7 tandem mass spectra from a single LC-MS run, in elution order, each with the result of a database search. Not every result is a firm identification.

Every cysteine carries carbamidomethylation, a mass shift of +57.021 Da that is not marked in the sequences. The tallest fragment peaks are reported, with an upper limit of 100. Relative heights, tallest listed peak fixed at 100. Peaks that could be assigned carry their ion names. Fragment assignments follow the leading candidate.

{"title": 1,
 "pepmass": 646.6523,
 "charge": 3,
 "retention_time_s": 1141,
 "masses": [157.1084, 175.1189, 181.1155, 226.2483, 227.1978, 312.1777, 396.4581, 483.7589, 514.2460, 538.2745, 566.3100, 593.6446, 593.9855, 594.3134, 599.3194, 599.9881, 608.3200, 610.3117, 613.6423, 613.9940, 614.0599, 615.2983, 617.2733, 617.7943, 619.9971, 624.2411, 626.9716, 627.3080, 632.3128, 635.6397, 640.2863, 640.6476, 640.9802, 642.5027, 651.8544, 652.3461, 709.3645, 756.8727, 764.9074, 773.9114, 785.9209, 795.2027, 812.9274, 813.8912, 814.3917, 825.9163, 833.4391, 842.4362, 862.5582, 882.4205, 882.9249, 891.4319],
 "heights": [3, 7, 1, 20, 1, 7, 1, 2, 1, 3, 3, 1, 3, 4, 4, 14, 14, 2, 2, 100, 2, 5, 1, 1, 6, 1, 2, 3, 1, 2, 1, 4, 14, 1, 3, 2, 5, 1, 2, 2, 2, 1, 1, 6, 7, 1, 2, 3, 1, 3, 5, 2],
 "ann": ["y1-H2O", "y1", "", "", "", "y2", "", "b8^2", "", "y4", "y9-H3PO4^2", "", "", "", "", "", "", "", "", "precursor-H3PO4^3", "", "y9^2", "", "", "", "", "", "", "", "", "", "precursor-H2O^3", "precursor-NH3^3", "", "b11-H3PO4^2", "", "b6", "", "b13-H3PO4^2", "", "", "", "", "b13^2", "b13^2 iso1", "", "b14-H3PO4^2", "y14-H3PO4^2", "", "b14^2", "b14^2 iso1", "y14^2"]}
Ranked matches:
* RPQTPETRPRT[Phospho]PEHR (confidence 85%)
* something else (confidence 15%)

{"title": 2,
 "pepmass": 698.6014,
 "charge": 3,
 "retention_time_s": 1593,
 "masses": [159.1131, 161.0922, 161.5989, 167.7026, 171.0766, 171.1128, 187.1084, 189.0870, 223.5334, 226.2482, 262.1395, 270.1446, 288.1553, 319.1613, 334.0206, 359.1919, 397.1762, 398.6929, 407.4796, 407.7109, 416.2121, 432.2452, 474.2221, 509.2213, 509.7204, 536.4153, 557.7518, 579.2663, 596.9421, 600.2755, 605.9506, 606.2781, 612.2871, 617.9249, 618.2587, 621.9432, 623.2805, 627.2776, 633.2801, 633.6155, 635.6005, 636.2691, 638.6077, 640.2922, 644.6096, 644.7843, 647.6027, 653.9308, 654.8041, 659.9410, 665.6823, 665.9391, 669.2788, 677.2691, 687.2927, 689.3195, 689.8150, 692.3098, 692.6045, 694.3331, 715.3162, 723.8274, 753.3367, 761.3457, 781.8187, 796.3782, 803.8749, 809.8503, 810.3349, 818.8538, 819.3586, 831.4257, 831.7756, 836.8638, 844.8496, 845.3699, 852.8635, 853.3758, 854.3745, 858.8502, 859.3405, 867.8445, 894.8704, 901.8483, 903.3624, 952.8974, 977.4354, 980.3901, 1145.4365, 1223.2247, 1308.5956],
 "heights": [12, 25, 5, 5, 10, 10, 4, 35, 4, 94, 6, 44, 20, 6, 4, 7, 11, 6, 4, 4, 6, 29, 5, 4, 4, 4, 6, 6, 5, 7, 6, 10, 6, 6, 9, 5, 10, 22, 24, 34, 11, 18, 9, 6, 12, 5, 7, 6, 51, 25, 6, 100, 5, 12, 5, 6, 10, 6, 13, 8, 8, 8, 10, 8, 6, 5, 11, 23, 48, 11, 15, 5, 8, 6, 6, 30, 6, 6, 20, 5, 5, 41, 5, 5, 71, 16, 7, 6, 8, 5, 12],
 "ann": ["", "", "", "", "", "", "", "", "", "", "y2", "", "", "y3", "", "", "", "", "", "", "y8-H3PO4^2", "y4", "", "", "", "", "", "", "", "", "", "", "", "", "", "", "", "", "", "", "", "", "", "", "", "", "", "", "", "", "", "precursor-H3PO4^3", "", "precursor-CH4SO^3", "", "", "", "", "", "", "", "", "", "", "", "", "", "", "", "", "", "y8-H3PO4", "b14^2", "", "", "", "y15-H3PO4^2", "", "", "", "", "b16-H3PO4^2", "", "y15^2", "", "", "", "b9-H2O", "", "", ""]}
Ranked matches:
* GSM[Oxidation]NSDRSFS[Phospho]SS[Phospho]KDIGDK (confidence 20%)
* GSM[Oxidation]NSDRSFS[Phospho]S[Phospho]SKDIGDK (confidence 15%)
* GSM[Oxidation]NS[Phospho]DRSFSS[Phospho]SKDIGDK (confidence 15%)
* GSM[Oxidation]NS[Phospho]DRSFSSS[Phospho]KDIGDK (confidence 10%)
* something else (confidence 40%)

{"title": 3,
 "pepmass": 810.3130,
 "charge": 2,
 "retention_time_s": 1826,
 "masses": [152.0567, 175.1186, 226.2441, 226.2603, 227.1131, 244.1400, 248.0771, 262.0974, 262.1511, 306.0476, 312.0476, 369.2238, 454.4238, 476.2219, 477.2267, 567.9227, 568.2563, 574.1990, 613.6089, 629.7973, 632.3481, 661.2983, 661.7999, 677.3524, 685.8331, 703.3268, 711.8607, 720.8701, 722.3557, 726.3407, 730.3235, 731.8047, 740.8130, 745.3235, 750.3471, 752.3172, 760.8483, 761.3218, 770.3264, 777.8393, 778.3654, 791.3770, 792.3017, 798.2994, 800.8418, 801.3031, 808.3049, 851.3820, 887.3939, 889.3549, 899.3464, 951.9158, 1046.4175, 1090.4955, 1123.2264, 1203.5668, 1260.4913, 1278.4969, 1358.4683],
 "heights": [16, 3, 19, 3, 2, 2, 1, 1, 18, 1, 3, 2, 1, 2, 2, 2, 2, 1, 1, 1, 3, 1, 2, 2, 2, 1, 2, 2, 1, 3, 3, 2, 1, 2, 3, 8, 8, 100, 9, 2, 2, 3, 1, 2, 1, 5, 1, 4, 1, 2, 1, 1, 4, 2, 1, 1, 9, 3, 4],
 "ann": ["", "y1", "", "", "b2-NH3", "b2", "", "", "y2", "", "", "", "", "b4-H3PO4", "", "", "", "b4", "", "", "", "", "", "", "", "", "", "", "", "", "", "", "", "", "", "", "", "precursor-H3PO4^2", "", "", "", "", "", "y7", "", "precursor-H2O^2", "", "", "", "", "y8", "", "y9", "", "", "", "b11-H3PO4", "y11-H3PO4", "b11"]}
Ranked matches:
* SRYS[Phospho]FTCSSSDSR (confidence 95%)

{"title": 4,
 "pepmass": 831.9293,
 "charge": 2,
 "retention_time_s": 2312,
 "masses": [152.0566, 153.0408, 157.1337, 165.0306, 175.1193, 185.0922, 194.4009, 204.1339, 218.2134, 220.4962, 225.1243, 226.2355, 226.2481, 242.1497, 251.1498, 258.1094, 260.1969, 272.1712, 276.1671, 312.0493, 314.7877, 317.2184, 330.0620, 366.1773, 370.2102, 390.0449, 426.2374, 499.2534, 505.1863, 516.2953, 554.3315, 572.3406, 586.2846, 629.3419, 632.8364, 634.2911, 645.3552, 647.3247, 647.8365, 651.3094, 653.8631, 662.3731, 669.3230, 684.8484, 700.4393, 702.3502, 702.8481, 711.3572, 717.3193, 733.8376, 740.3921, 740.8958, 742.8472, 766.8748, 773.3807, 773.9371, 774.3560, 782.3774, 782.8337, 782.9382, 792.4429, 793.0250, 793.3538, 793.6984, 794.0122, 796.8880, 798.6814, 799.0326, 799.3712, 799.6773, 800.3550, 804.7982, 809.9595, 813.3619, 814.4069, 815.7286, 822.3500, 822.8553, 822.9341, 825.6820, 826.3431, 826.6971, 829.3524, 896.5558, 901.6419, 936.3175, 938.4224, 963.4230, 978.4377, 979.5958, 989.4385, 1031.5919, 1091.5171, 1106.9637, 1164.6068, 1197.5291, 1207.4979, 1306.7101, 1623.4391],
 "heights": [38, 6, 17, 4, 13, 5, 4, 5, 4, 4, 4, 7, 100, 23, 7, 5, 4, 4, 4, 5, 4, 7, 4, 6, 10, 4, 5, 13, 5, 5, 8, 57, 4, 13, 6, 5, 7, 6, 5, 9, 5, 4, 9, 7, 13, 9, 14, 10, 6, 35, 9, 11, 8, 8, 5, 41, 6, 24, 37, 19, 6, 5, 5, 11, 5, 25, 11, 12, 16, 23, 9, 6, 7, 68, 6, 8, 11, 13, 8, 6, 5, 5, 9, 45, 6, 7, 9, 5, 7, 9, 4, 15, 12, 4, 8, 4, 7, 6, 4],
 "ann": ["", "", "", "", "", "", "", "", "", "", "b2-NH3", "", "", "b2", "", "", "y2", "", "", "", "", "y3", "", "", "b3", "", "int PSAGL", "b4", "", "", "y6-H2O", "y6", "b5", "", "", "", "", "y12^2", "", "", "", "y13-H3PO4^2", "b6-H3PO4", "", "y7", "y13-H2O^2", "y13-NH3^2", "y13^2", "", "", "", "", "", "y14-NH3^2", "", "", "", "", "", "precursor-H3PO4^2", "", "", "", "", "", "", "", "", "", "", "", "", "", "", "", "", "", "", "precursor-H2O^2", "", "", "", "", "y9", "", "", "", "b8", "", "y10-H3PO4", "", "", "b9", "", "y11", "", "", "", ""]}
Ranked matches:
* LQQEST[Phospho]PVKPSAGLK (confidence 95%)

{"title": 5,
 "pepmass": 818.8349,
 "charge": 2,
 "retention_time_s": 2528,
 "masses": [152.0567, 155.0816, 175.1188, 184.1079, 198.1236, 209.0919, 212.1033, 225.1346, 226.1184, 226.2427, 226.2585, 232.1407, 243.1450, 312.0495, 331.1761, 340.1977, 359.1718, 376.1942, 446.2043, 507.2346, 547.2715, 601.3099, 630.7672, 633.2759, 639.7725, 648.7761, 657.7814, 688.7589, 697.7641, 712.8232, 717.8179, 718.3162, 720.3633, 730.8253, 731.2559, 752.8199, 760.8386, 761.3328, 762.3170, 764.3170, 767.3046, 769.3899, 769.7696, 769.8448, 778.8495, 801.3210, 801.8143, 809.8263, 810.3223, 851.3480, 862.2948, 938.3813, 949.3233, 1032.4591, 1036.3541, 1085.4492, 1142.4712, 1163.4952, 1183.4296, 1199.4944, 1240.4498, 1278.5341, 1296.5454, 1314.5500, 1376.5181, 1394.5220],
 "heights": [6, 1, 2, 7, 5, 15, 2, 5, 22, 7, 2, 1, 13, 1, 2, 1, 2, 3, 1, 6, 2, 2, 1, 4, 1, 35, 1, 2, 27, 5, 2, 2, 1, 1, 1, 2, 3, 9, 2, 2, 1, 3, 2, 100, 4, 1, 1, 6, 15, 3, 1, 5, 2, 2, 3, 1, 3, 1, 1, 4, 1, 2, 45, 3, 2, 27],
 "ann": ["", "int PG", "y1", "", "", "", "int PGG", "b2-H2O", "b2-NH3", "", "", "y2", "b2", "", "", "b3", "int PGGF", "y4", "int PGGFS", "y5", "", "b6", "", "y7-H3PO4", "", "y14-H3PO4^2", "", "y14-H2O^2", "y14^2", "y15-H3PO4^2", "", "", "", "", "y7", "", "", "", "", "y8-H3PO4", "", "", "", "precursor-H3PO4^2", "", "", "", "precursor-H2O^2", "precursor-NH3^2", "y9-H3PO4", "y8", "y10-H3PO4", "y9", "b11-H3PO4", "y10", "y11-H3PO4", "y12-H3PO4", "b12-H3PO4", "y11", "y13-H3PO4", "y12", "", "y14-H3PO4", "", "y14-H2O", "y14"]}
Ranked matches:
* NKPGGFSSMGS[Phospho]MGSGR (confidence 99%)

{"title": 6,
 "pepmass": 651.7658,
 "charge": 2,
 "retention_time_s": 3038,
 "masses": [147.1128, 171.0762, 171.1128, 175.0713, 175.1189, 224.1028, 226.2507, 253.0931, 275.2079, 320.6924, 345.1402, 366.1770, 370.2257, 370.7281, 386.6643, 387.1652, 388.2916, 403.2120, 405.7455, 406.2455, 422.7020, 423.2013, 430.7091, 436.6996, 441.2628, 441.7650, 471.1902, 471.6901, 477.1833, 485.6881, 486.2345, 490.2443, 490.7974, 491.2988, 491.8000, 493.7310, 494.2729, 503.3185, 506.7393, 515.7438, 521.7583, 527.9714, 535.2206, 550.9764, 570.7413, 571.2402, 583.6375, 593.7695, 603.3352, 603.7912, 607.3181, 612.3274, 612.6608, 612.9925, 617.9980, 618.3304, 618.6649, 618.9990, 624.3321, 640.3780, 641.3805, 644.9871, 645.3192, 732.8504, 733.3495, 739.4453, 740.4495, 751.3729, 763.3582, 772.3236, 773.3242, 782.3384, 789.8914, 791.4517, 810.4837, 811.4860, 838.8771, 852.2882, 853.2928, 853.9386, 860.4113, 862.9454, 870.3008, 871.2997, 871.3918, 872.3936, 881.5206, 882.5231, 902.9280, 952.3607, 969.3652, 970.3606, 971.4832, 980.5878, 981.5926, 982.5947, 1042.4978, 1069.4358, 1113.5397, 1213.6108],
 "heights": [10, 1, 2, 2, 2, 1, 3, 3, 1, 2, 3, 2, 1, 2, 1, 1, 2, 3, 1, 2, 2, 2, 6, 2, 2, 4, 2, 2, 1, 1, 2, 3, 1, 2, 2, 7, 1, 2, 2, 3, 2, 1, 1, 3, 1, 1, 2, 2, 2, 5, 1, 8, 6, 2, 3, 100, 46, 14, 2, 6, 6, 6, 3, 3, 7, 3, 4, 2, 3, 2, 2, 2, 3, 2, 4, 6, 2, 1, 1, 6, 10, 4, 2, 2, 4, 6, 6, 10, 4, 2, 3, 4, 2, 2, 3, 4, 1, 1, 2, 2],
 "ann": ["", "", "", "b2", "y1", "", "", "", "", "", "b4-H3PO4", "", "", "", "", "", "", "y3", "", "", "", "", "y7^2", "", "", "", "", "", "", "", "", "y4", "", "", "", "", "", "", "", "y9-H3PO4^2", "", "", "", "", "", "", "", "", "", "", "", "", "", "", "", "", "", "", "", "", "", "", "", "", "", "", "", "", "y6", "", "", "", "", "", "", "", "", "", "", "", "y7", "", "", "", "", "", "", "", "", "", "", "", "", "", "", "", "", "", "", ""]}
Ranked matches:
* SSST[Phospho]PCLSPMR (confidence 60%)
* SSS[Phospho]TPCLSPMR (confidence 25%)

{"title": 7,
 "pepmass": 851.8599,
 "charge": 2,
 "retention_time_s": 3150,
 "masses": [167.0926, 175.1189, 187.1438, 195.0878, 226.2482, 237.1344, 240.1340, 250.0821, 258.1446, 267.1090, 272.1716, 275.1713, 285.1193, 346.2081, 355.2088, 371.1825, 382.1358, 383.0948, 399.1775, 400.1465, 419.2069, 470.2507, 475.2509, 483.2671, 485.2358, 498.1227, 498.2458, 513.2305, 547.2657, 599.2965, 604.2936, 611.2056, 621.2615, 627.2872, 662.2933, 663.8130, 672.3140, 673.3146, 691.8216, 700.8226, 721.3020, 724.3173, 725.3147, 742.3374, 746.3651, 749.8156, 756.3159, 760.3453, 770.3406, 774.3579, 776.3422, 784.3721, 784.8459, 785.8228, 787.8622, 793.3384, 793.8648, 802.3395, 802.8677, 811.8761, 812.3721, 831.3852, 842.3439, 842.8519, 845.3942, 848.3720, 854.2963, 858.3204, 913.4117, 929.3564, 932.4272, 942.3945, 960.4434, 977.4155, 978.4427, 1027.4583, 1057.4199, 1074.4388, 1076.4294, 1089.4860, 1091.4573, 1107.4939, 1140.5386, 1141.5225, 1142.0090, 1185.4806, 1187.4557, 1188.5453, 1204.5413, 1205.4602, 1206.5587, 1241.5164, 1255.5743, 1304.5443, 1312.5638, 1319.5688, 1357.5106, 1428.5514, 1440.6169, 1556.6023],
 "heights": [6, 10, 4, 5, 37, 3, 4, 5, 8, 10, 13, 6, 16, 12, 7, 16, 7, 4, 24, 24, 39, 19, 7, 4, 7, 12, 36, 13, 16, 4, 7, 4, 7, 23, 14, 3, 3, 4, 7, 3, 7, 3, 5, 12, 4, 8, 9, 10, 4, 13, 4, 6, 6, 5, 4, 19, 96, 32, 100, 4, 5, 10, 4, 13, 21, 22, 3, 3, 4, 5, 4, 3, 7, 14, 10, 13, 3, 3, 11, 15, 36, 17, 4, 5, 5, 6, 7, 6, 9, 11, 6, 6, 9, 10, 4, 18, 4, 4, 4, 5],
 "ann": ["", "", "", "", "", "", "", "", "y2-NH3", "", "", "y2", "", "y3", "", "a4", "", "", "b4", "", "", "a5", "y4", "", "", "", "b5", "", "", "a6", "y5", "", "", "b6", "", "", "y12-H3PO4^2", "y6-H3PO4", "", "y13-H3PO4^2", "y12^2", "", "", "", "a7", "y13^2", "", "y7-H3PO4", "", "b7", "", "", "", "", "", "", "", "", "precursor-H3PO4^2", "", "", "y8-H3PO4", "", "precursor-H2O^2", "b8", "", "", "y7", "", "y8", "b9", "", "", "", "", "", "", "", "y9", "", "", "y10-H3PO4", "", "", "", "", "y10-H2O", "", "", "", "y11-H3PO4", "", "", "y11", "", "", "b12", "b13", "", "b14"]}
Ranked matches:
* GFGHVEFASS[Phospho]EEAQK (confidence 95%)

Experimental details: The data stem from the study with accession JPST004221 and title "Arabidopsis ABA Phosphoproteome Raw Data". Material from Arabidopsis thaliana was analysed. The study tracks how the Arabidopsis phosphoproteome responds to abscisic acid over time in shoots and roots. Two-week-old wild-type Col-0 seedlings were treated with 50 µM ABA for 0, 15, 30 and 90 min, with three independent biological replicates per condition. Conditions of this sample: strain: Col-0; genotype: wild type; material: root; treatment: abscisic acid (ABA); dose: 50 µM; time: 0 min; extract: phosphopeptide enrichment (HAMMOC). The peptides result from digestion with trypsin. Instrument and fragmentation method: Q Exactive, HCD.